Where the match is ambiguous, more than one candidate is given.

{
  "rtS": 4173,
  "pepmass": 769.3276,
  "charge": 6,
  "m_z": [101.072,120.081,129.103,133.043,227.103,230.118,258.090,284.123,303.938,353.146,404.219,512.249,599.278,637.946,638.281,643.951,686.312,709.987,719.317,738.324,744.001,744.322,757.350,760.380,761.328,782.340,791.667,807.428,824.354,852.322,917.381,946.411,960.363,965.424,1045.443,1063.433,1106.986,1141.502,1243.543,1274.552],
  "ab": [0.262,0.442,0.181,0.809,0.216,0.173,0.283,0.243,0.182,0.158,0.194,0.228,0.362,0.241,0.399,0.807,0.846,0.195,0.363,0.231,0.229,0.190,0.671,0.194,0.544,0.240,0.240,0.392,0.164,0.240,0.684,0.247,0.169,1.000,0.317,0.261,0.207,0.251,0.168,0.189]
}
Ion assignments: Q immonium 101.072, F immonium 120.081, C(cam) immonium 133.043, int PE 227.103, int PC(+57.02) 258.090, int PEG 284.123, y_4 512.249, y_5 599.278, b_16(3+) 643.951, y_6 686.312, b_18(3+) 719.317, b_19(3+) 738.324, y_7 757.350, b_20(3+) 791.667, y_8 917.381, b_16(2+) 965.424, y_9 1045.443, y_18(2+) 1063.433, b_19(2+) 1106.986, b_21(2+) 1243.543, y_11 1274.552
What it could be:
  TC(+57.02)SHC(+57.02)RPHHFHLSASNPEGC(+57.02)LPC(+57.02)FC(+57.02)MGVTQQC(+57.02)ASSSYSR (high, 90%)
Mods: carbamidomethylation on C2, carbamidomethylation on C5, carbamidomethylation on C20, carbamidomethylation on C23, carbamidomethylation on C25 and carbamidomethylation on C32 | Formula: C188H284N62O61S7 | Monoisotopic mass: 4609.9072 Da | Cleavages seen: 12 of 38 | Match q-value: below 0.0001 | Source protein: Basement membrane-specific heparan sulfate proteoglycan core protein (Hspg2, E9PZ16) | Order taken from the database: T1-N16, P17-E18, P22-V28, T29-Q30, S36-R39

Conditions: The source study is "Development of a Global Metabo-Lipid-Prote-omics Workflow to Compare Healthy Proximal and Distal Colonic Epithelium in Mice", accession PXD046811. The sample under study is from Mus musculus. Recorded for this sample: genotype: wild type; health: healthy. The protein sample was treated with trypsin for digestion. Note that the data were acquired on Q Exactive HF-X with HCD fragmentation.